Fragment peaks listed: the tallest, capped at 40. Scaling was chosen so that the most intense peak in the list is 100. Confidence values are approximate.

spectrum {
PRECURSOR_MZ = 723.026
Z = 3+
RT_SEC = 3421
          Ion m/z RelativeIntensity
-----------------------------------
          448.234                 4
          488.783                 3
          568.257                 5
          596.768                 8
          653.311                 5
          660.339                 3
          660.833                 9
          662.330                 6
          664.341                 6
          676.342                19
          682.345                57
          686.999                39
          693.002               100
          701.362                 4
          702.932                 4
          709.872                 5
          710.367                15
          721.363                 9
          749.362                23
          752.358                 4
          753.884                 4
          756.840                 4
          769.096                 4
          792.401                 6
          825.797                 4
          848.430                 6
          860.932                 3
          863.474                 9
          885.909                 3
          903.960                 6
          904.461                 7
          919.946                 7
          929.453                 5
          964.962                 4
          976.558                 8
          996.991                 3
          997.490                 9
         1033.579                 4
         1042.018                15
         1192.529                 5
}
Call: GQVLSAVNDVNDYAGPATGYR
Probability: 60%
Fragment annotation: 664.341 is y6 | 721.363 is y7 | 756.840 is y14 2+ | 792.401 is y8

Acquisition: Taxonomy: Salmonella enterica subsp. enterica serovar Typhimurium str. LT2. Microcompartments cross-linked with DSSO (1 h, room temperature), quenched with DTT, S-Trap trypsin digestion; Orbitrap Fusion Lumos with ETD, MS2 or MS2-MS3 acquisition for cross-link identification. Sample details: strain: LT2; treatment: DSSO cross-linker. The peptides result from digestion with trypsin. Recorded with CID fragmentation (instrument: Orbitrap Fusion Lumos).